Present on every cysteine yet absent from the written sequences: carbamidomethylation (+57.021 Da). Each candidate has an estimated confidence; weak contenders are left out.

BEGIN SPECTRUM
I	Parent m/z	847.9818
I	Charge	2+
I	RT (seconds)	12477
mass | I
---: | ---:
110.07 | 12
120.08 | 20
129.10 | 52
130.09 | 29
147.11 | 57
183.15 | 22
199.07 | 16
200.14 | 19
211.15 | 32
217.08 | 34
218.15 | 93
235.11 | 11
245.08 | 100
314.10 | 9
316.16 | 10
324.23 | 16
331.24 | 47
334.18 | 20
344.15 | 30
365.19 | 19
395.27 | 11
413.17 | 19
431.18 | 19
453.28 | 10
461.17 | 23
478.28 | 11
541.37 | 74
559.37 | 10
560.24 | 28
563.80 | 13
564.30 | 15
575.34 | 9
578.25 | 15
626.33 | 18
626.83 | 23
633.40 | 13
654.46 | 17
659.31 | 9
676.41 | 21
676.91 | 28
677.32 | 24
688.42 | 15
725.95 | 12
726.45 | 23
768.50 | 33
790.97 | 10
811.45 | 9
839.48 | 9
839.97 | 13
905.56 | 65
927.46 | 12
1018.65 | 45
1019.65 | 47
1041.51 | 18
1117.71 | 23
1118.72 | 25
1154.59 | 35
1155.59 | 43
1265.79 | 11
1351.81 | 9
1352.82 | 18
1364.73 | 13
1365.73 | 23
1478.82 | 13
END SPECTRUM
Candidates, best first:
1. N(deam)EVSFVIHNLPIIAK, probability 0.99
Mods: deamidation on N1; Calculated mass: 1693.9403 Da; Precursor mass error: +5.2 ppm; Explained intensity: 84%; Bond coverage: 13 of 14; Observed mass: 1693.949 Da; Residues the ladder does not order: N1-E2
Assignments: y1 +K = 147.11; y2 +A = 218.15; y3 +I = 331.24; y5 +PI = 541.37; y6 +L = 654.46; y7 +N = 768.50; y8 +H = 905.56; y8++ = 453.28; y9 +I = 1018.65; y10 +V = 1117.71; y10++ = 559.37; y12 +SF = 1351.81; y12++ = 676.41; y13++ +V = 725.95; b2 +N(deam)E = 245.08; b3 +V = 344.15; b4 +S = 431.18; b5 +F = 578.25; b6 +V = 677.32; b8 +IH = 927.46; b9 +N = 1041.51; b10 +L = 1154.59; b11++ +P = 626.33; b12 +I = 1364.73; y1-H2O = 129.10; y1-NH3 = 130.09; y2-H2O = 200.14; b4-H2O = 413.17; b5-H2O = 560.24; b6-H2O = 659.31; a2 = 217.08; internal-LP-CO = 183.15; internal-LP = 211.15; internal-SF = 235.11; internal-LPI = 324.23; internal-VSF = 334.18; internal-IHN = 365.19; internal-PIIA = 395.27; internal-IHNL = 478.28; Imm-H = 110.07; Imm-F = 120.08; b11++ isotope = 626.83; y12++ isotope = 676.91; y9 isotope = 1019.65; y10 isotope = 1118.72; b10 isotope = 1155.59

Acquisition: The sample derives from Homo sapiens. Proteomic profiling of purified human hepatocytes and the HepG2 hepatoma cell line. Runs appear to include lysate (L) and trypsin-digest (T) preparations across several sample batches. Protease: trypsin. Fragmentation type: HCD.